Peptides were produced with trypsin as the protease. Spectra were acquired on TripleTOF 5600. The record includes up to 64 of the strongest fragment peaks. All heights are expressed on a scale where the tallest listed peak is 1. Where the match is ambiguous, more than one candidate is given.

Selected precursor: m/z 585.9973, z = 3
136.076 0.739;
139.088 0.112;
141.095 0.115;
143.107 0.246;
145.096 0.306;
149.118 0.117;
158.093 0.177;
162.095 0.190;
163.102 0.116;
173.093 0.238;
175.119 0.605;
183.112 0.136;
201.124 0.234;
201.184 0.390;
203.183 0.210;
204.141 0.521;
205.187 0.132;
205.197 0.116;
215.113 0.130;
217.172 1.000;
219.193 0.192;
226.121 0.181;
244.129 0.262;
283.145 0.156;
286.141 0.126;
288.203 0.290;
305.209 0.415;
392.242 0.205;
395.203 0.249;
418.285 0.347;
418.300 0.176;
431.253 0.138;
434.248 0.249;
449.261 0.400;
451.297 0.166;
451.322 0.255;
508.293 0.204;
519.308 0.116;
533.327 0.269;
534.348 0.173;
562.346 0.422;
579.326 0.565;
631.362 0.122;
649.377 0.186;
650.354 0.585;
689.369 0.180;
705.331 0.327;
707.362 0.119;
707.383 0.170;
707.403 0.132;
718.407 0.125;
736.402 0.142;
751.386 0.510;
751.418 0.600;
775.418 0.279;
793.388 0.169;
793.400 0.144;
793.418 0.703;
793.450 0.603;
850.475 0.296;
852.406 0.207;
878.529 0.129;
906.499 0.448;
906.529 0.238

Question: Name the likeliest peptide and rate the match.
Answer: (itraq8)-SGLSSGLVTAALYGR
Confidence: 99%
Close rivals: -

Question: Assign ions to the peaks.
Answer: 136.08 Y immonium | 145.10 int. TA-CO | 158.09 y1-NH3 | 173.09 int. TA | 175.12 y1 | 183.11 int. LS-H2O | 201.12 int. LS | 215.11 y2-NH3 | 244.13 int. TAA | 392.24 b1 | 395.20 y3 | 431.25 b2-H2O | 449.26 b2 | 508.29 y4 | 534.35 a3 | 562.35 b3 | 579.33 y5 | 631.36 b4-H2O | 649.38 b4 | 650.35 y6 | 718.41 b5-H2O | 736.40 b5 | 751.42 y7 | 775.42 b6-H2O | 793.45 b6 | 850.48 y8 | 906.53 b7

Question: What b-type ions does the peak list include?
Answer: b1, b2, b3, b4, b5, b6 and b7.